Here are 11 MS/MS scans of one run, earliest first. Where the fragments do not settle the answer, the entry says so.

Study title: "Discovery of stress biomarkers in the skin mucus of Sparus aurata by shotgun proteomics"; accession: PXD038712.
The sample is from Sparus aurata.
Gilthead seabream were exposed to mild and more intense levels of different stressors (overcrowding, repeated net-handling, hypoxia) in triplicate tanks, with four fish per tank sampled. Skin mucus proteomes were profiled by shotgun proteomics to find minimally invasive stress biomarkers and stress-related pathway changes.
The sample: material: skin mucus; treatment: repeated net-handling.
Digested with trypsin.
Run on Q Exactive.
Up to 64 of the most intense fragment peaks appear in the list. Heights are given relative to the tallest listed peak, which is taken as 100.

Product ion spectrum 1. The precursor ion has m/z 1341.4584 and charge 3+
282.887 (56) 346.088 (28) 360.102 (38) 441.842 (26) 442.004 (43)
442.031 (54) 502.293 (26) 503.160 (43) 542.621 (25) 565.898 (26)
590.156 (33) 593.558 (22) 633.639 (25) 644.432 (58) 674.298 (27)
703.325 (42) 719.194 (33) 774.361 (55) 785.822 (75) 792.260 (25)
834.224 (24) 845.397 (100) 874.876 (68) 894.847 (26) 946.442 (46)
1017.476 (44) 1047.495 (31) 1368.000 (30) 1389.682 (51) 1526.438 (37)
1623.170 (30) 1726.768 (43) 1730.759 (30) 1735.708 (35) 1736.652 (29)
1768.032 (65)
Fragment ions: [(1526.438, "y13"), (703.325, "b7"), (774.361, "b8 +A"), (845.397, "b9 +A"), (946.442, "b10 +T"), (1017.476, "b11 +A"), (360.102, "y3-H2O"), (719.194, "y6-H2O"), (834.224, "y7-H2O"), (346.088, "internal-DDD"), (503.160, "internal-DEEE")]
First choice: GKVDSESAATADDDDEEEDEEEEGEDEEDDDDEDDE selected as M+1
Conf.: 0.60
Alternative assignments: something unlisted [0.40]

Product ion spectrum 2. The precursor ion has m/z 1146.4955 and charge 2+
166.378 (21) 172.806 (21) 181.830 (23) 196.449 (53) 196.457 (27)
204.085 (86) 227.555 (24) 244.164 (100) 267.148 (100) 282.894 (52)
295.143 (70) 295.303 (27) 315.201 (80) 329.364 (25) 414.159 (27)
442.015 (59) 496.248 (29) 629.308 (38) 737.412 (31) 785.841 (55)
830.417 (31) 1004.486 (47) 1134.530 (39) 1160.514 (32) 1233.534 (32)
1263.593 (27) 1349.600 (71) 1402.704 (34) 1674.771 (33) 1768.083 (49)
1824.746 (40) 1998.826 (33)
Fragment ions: [(244.164, "y2 +PK"), (315.201, "y3 +A"), (830.417, "y8"), (1004.486, "y10 +SS"), (1349.600, "y13 +SEE"), (1824.746, "y18"), (295.143, "b2 +FF"), (267.148, "a2")]
First choice: FFATGSDSESEESSSADEIAPK selected as M+1
Conf.: 0.90
Species: Sparus aurata

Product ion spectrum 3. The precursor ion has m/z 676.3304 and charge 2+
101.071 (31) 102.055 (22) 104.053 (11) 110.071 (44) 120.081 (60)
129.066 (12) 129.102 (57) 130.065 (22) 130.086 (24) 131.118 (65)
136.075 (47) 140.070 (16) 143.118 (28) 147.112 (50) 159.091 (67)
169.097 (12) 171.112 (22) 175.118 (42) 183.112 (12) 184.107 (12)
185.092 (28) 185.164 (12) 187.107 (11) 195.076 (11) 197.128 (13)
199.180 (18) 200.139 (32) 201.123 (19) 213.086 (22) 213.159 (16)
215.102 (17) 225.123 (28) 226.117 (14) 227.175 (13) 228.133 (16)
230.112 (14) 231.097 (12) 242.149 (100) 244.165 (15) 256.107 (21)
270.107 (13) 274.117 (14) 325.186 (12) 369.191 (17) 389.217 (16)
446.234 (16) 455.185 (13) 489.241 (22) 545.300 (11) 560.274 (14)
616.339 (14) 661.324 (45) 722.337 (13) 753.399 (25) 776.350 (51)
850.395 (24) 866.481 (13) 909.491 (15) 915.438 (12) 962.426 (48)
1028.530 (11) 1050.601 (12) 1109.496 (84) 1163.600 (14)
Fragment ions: [(175.118, "y1 +R"), (489.241, "y4 +GQE"), (560.274, "y5 +A"), (661.324, "y6 +T"), (776.350, "y7 +D"), (962.426, "y8 +W"), (1109.496, "y9 +F"), (242.149, "b2 +LQ"), (389.217, "b3 +F"), (225.123, "b2-NH3"), (230.112, "internal-TAG"), (101.071, "immonium Q"), (102.055, "immonium E"), (120.081, "immonium F"), (159.091, "immonium W")]
First choice: LQFWDTAGQER selected as M+1
Conf.: 0.99
Species: Sparus aurata

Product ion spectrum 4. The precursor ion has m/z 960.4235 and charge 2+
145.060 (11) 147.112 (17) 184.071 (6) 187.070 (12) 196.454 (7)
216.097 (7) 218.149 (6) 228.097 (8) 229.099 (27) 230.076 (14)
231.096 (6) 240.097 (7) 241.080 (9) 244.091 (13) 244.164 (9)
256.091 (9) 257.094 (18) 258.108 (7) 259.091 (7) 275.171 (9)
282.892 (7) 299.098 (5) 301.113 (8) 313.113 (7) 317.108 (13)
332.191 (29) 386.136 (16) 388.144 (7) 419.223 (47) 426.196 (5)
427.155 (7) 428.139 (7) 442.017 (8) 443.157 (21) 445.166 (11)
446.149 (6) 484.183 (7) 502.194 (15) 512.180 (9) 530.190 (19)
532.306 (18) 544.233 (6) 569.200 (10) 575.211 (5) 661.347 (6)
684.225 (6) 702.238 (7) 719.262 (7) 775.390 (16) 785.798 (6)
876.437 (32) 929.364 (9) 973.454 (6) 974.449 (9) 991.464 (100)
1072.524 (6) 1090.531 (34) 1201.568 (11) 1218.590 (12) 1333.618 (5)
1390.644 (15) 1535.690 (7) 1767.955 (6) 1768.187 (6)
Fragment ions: [(147.112, "y1 +K"), (218.149, "y2 +A"), (275.171, "y3 +G"), (332.191, "y4 +G"), (419.223, "y5 +S"), (532.306, "y6 +L"), (661.347, "y7 +E"), (775.390, "y8 +N"), (876.437, "y9 +T"), (991.464, "y10 +D"), (1090.531, "y11 +V"), (1218.590, "y12 +Q"), (1333.618, "y13 +D"), (1390.644, "y14 +G"), (257.094, "b2 +C(pyrocam)I"), (386.136, "b3 +E"), (443.157, "b4 +G"), (530.190, "b5 +S"), (702.238, "b7 +GD"), (929.364, "b9 +QV"), (973.454, "y10-H2O"), (1072.524, "y11-H2O"), (1201.568, "y12-NH3"), (512.180, "b5-H2O"), (569.200, "b6-H2O"), (684.225, "b7-H2O"), (229.099, "a2"), (502.194, "a5"), (145.060, "internal-GS"), (187.070, "internal-EG"), (216.097, "internal-TN"), (244.091, "internal-DQ"), (301.113, "internal-GDQ"), (317.108, "internal-GSGD"), (388.144, "internal-SGDQ")]
First choice: C(pyrocam)IEGSGDQVDTNELSGGAK
Conf.: 0.75
Alternative assignments: something unlisted [0.25]

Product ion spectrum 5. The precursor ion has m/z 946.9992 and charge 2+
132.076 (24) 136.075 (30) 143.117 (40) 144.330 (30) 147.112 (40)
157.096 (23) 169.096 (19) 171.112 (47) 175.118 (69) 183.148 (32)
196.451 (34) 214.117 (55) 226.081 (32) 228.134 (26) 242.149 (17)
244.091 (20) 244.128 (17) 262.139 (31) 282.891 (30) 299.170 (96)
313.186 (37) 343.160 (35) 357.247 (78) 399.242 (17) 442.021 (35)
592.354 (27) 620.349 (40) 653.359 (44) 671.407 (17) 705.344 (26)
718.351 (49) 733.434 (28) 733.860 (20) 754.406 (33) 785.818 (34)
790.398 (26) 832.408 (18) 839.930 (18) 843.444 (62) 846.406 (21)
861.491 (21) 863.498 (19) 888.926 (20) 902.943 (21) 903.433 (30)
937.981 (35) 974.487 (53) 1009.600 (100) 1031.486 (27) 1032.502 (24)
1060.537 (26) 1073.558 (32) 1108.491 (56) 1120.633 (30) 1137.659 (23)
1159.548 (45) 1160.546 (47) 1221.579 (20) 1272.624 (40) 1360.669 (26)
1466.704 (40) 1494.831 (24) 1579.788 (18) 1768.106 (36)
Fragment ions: [(175.118, "y1 +R"), (718.351, "y6"), (846.406, "y8 +GA"), (903.433, "y9 +G"), (1031.486, "y10 +Q"), (1159.548, "y11 +Q"), (1272.624, "y12 +L"), (705.344, "y13²⁺ +H"), (1466.704, "y14 +G"), (733.860, "y14²⁺"), (1579.788, "y15 +L"), (790.398, "y15²⁺"), (839.930, "y16²⁺ +V"), (214.117, "b2 +VN"), (313.186, "b3 +V"), (620.349, "b6 +LGH"), (733.434, "b7 +L"), (861.491, "b8 +Q"), (592.354, "a6"), (937.981, "parent-NH3²⁺"), (1160.546, "y11 M+1")]
First choice: VNVLGHLQQGGAPSPFDR selected as M+1
Conf.: 0.99
Species: Sparus aurata

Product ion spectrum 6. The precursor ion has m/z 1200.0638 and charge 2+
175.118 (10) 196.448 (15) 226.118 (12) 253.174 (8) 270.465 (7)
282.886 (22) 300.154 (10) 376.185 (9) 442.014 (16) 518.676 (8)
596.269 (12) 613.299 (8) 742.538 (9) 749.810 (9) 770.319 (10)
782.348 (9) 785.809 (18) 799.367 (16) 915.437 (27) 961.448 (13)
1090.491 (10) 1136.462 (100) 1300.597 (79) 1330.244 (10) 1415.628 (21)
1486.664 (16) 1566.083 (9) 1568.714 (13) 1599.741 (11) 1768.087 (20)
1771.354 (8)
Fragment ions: [(915.437, "y8"), (1300.597, "y12"), (1415.628, "y13 +D"), (1486.664, "y14 +A"), (1599.741, "y15 +L"), (300.154, "b3 +IDA"), (613.299, "b6 +AQN"), (799.367, "b7 +W"), (596.269, "b6-NH3"), (782.348, "b7-NH3")]
First choice: IDAAQNWLADPNSSPEGEENIK selected as M+1
Conf.: 0.90
Species: Sparus aurata

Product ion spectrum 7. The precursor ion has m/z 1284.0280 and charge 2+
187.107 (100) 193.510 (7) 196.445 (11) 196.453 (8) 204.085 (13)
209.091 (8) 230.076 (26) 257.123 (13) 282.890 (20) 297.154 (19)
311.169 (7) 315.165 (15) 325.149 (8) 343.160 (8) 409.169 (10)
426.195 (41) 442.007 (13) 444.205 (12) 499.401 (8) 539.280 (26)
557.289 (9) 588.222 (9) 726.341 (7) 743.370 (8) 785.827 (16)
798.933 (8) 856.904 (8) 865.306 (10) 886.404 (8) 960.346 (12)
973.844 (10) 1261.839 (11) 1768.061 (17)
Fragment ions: [(187.107, "y2 +PA"), (315.165, "y3 +Q"), (230.076, "b2 +DN"), (343.160, "b3 +L"), (444.205, "b4 +T"), (557.289, "b5 +L"), (743.370, "b6 +W"), (297.154, "y3-H2O"), (325.149, "b3-H2O"), (426.195, "b4-H2O"), (539.280, "b5-H2O"), (726.341, "b6-NH3"), (257.123, "internal-QQ")]
First choice: DNLTLWTSDSC(cam)QADGEDSEQQPA
Conf.: 0.90
Precursor mass error: +0.5 ppm
Species: Sparus aurata

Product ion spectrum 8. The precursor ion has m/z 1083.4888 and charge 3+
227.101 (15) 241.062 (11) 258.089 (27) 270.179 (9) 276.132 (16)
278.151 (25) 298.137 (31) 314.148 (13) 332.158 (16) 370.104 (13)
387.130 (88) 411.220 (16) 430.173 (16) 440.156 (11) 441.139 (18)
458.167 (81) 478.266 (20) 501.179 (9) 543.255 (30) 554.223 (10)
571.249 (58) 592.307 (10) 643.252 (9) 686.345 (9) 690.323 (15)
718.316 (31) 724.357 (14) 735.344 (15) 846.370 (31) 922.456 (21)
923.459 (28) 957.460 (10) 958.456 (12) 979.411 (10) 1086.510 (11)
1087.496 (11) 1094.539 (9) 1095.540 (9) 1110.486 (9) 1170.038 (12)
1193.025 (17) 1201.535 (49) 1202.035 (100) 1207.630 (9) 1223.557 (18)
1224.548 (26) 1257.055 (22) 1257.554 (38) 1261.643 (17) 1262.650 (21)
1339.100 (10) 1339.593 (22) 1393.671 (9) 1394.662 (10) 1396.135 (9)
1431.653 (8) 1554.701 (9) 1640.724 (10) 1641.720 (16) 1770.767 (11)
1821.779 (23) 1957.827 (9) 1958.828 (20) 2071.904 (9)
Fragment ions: [(278.151, "y2 +MK"), (478.266, "y4 +SI"), (592.307, "y5 +N"), (957.460, "y8 +TTY"), (1086.510, "y9 +E"), (1223.557, "y10 +H"), (1393.671, "y12 +GI"), (1640.724, "y14 +SC(cam)"), (1957.827, "y17 +GME"), (979.411, "y17²⁺"), (1201.535, "y21²⁺"), (1339.100, "y23²⁺ +FQ"), (258.089, "b2 +C(cam)P"), (387.130, "b3 +E"), (458.167, "b4 +A"), (571.249, "b5 +L"), (718.316, "b6 +F"), (846.370, "b7 +Q"), (1193.025, "y21-NH3²⁺"), (1257.055, "y22-NH3²⁺"), (440.156, "b4-H2O"), (430.173, "a4"), (543.255, "a5"), (690.323, "a6"), (227.101, "internal-PE"), (276.132, "internal-FQ"), (298.137, "internal-PEA"), (314.148, "internal-PSF-H2O"), (332.158, "internal-PSF"), (411.220, "internal-PEAL"), (686.345, "internal-PEALFQ"), (958.456, "y8 M+1"), (1202.035, "y21²⁺ M+1"), (1257.554, "y22-NH3²⁺ M+1"), (1339.593, "y23²⁺ M+1"), (1394.662, "y12 M+1"), (1641.720, "y14 M+1"), (1958.828, "y17 M+1")]
First choice: C(cam)PEALFQPSFLGMESC(cam)GIHETTYNSIMK selected as M+1
Conf.: 0.55
Alternative assignments: C(cam)PEALFQ(deam)PSFLGMESC(cam)GIHETTYNSIMK [0.05]; C(cam)PEALFQPSFLGMESC(cam)GIHETTYN(deam)SIMK [0.05]; something unlisted [0.35]

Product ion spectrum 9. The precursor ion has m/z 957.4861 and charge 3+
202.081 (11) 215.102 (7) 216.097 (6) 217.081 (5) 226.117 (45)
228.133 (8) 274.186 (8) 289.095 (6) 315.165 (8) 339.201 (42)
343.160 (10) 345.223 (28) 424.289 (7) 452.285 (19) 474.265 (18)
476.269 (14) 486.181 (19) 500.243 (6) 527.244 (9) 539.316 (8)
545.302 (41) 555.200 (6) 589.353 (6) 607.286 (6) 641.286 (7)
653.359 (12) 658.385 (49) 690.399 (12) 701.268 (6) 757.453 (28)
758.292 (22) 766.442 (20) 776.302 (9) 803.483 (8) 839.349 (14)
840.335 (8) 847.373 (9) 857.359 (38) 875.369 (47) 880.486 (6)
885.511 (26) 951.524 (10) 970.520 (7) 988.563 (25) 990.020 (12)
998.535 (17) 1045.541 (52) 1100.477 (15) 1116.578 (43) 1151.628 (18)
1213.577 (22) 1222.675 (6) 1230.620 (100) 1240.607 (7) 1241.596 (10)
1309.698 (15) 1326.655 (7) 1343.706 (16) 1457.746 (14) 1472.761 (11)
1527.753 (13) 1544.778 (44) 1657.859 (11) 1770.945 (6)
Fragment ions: [(274.186, "y2 +VR"), (345.223, "y3 +A"), (474.265, "y4 +E"), (545.302, "y5 +A"), (658.385, "y6 +I"), (757.453, "y7 +V"), (885.511, "y8 +Q"), (1045.541, "y9 +C(cam)"), (1116.578, "y10 +A"), (1230.620, "y11 +N"), (1343.706, "y12 +I"), (1457.746, "y13 +N"), (1544.778, "y14 +S"), (1657.859, "y15 +I"), (1770.945, "y16 +L"), (998.535, "y18²⁺ +PQ"), (776.302, "b8"), (875.369, "b9 +V"), (1100.477, "b11 +PQ"), (1326.655, "b13 +LI"), (990.020, "y18-NH3²⁺"), (486.181, "b5-H2O"), (701.268, "b7-H2O"), (758.292, "b8-H2O"), (857.359, "b9-H2O"), (847.373, "a9"), (202.081, "internal-SN"), (216.097, "internal-SQ"), (217.081, "internal-TD"), (226.117, "internal-PQ"), (228.133, "internal-NI"), (289.095, "internal-C(cam)Q"), (315.165, "internal-ISN"), (339.201, "internal-PQL"), (452.285, "internal-PQLI"), (539.316, "internal-PQLIS"), (653.359, "internal-PQLISN")]
First choice: EGTDTSQGVPQLISNINAC(cam)QVIAEAVR
Conf.: 0.75
Alternative assignments: something unlisted [0.25]

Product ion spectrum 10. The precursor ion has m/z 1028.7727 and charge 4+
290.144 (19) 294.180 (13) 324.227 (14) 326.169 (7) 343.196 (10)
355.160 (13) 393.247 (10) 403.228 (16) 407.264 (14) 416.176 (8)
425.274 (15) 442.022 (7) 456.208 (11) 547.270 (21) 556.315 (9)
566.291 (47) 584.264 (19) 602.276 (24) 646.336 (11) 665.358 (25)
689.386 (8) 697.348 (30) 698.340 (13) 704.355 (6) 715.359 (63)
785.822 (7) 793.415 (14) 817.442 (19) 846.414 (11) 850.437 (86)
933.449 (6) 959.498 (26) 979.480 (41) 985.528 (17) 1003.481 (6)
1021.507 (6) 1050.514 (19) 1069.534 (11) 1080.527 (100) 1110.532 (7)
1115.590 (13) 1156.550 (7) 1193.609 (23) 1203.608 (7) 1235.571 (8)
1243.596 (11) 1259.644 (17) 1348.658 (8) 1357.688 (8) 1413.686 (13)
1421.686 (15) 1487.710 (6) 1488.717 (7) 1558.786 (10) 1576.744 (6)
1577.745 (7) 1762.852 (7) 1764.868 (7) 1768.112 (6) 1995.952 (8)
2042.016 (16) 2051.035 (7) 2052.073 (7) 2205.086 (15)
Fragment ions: [(290.144, "y2 +DR"), (403.228, "y3 +I"), (566.291, "y4 +Y"), (665.358, "y5 +V"), (793.415, "y6 +Q"), (850.437, "y7 +G"), (979.480, "y8 +E"), (1080.527, "y9 +T"), (1193.609, "y10 +I"), (1413.686, "y12 +GY"), (1421.686, "y25²⁺"), (602.276, "b6"), (715.359, "b7 +I"), (355.160, "b4-H2O"), (456.208, "b5-H2O"), (584.264, "b6-H2O"), (697.348, "b7-H2O"), (1764.868, "b33-H2O²⁺"), (324.227, "internal-IPI"), (326.169, "internal-IPD"), (343.196, "internal-ITQ"), (416.176, "internal-TEGQ"), (425.274, "internal-PILT"), (556.315, "internal-PILTM")]
First choice: N(deam)GSITQIPILTMPNDDITHPIPDLTGYITEGQVYIDR
Conf.: 0.90
Precursor mass error: +3.8 ppm
Species: Sparus aurata

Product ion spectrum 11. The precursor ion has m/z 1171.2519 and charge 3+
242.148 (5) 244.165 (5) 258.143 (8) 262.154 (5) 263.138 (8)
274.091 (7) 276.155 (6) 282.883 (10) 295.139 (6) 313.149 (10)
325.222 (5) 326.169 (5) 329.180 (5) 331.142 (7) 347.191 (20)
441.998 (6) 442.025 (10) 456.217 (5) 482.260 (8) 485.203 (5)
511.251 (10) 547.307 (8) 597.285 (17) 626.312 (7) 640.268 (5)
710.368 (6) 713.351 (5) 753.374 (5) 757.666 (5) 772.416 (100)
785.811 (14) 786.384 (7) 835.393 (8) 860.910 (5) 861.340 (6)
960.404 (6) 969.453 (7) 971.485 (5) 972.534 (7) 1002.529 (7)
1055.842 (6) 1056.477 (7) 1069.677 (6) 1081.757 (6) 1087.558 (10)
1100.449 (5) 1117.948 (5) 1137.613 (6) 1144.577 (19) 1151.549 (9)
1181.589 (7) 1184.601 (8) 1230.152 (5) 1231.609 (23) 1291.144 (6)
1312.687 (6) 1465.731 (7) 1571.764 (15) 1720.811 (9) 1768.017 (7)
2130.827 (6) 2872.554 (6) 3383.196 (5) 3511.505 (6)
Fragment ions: [(276.155, "y2 +EK"), (347.191, "y3 +A"), (547.307, "y5 +SI"), (772.416, "y7 +PQ"), (972.534, "y9 +SI"), (1087.558, "y10 +D"), (1144.577, "y11 +G"), (1231.609, "y12 +S"), (1184.601, "y23²⁺"), (861.340, "b8"), (960.404, "b9 +V"), (1571.764, "b15"), (258.143, "y2-H2O"), (329.180, "y3-H2O"), (511.251, "b5-H2O"), (295.139, "internal-PQS-H2O"), (313.149, "internal-PQS"), (482.260, "internal-PAALE"), (597.285, "internal-PAALED"), (626.312, "internal-PQSIAE")]
First choice: EATNLC(cam)N(deam)GVLASLNLPAALEDLSGDSIPQSIAEK
Conf.: 0.90
Precursor mass error: -1.7 ppm
Species: Sparus aurata